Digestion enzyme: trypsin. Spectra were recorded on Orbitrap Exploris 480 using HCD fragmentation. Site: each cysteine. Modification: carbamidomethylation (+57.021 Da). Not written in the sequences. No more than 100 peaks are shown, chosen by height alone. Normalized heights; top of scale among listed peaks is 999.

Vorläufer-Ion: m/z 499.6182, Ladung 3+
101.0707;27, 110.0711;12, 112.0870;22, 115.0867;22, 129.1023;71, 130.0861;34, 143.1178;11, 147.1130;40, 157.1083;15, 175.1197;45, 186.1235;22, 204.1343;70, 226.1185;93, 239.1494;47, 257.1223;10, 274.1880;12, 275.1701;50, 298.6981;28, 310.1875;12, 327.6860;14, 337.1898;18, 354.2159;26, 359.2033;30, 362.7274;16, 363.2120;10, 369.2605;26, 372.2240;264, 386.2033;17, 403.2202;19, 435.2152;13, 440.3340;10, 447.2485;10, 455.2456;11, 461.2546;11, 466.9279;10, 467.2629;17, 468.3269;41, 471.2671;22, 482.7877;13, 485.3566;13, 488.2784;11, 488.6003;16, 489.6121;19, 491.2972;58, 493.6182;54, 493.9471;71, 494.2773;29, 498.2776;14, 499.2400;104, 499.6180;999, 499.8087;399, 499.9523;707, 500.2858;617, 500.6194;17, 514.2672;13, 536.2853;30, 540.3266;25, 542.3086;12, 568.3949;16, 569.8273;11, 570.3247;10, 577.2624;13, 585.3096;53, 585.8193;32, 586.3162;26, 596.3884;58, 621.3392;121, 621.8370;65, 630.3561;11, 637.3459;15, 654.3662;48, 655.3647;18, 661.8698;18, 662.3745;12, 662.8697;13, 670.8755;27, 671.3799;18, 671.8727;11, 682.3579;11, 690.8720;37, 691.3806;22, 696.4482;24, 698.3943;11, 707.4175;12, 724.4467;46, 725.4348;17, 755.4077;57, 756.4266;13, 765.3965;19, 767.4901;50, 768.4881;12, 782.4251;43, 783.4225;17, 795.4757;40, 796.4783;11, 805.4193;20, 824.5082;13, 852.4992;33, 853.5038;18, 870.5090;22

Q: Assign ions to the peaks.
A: precursor^3 = 499.6180; precursor^3+i = 499.9523; precursor^3+2i = 500.2858; y12^2 = 621.3392; precursor-NH3^3 = 493.9471; y12^2+i = 621.8370; y7-NH3 = 755.4077; precursor-H2O^3 = 493.6182; y5-NH3 = 585.3096; b6 = 654.3662; b2-NH3 = 239.1494; y1 = 175.1197; b8 = 782.4251; y13-NH3^2 = 690.8720; y11^2 = 585.8193; y10^2 = 536.2853; y3 = 359.2033; precursor-NH3^3+i = 494.2773; y11^2+i = 586.3162; b5 = 540.3266; immonium R-NH3 = 112.0870; b8-NH3 = 765.3965; b6+i = 655.3647; b13^2 = 661.8698; b8+i = 783.4225; precursor^3+3i = 500.6194; y1-H2O = 157.1083; b6-NH3 = 637.3459; b6^2 = 327.6860; b13^2+i = 662.3745; b3-NH3 = 310.1875; y6-NH3 = 698.3943; b11^2 = 569.8273; b7^2 = 363.2120; b11^2+i = 570.3247

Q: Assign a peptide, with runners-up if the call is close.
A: VRAVNNAGISRPSR
Confidence: high
Probable second peptide in the scan: RLVVQQAGK, 2+, precursor 499.81. Ions: y1 = 147.1130; y2 = 204.1343; y3 = 275.1701; b3 = 369.2605; b4 = 468.3269; b5 = 596.3884; y6 = 630.3561; b6 = 724.4467; b8 = 852.4992